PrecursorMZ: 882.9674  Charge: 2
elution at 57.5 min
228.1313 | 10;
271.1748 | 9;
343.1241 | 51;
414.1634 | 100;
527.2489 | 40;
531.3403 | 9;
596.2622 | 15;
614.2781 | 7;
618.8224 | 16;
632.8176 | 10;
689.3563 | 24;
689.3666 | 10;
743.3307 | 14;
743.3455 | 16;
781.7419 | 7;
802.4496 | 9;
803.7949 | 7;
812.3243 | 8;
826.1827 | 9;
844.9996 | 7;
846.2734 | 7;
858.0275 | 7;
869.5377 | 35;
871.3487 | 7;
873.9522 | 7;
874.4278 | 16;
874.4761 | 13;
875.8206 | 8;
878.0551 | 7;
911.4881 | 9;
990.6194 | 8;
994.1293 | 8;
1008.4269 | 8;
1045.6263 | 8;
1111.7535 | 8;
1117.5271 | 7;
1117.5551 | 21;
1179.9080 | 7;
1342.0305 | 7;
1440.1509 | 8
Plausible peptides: {"[Acetyl]-GDQALSFLKDFLAGGIA": "99%"}
Mods: acetylation on the N-terminus | Formula: C81H125N19O25 | Precursor error: +6.1 ppm | Cleavages seen: 8 of 16 | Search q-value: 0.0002 | Protein's organism: Mus musculus | Order taken from the database: G1-Q3, F7-L8, K9-D10, A13-A17
Fragment ions: 343.1241 [b3], 414.1634 [b4], 527.2489 [b5], 596.2622 [b6-H2O], 614.2781 [b6], 632.8176 [b11++], 689.3563 [b12++], 743.3307 [b7-H2O], 873.9522 [parent-H2O++], 874.4278 [b8], 874.4761 [y9-NH3], 1117.5551 [b10]

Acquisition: The specimen is from Mus musculus. Conditions of this sample: material: cerebellum; extract: endogenous peptide extract. A protease was not used on the sample before the peptides were measured. The instrument in this experiment was timsTOF HT.